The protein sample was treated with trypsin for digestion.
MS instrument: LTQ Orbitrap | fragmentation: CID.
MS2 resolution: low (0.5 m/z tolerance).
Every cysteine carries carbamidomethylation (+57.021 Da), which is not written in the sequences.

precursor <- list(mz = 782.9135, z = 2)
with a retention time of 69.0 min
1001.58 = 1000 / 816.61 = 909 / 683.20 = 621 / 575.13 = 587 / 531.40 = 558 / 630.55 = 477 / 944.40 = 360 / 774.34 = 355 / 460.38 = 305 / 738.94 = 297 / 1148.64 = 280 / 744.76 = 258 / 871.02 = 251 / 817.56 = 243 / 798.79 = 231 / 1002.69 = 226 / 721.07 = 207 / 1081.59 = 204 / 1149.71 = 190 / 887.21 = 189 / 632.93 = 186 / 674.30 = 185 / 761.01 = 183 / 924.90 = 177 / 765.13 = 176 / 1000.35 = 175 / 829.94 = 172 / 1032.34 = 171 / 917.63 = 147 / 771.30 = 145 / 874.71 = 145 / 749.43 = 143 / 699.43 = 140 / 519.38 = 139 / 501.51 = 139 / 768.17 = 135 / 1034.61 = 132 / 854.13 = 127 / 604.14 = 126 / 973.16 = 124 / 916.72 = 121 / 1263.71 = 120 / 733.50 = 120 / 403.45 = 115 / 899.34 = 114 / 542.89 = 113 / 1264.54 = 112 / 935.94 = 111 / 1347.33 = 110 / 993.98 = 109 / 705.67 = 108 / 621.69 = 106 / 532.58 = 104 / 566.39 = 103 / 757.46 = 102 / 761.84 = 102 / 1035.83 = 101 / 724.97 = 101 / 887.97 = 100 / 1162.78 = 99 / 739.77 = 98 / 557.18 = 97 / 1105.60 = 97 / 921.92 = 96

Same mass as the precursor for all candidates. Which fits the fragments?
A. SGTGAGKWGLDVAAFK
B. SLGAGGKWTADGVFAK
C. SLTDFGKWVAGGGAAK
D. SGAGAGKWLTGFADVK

C, sequence SLTDFGKWVAGGGAAK. The counts of b and y ions that match are 1 for A, 5 for B, 21 for C and 1 for D.

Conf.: 0.99
Matched peaks: 403.45 (y5) | 460.38 (y6) | 501.51 (y11++) | 531.40 (y7) | 532.58 (y7 13C) | 575.13 (y12++) | 630.55 (y8) | 683.20 (y14++) | 749.43 (b7) | 774.34 (p-H2O++) | 816.61 (y9) | 817.56 (y9 13C) | 917.63 (b8-H2O) | 944.40 (y10) | 1001.58 (y11) | 1002.69 (y11 13C) | 1034.61 (b9) | 1105.60 (b10) | 1148.64 (y12) | 1149.71 (y12 13C) | 1162.78 (b11) | 1263.71 (y13) | 1264.54 (y13 13C)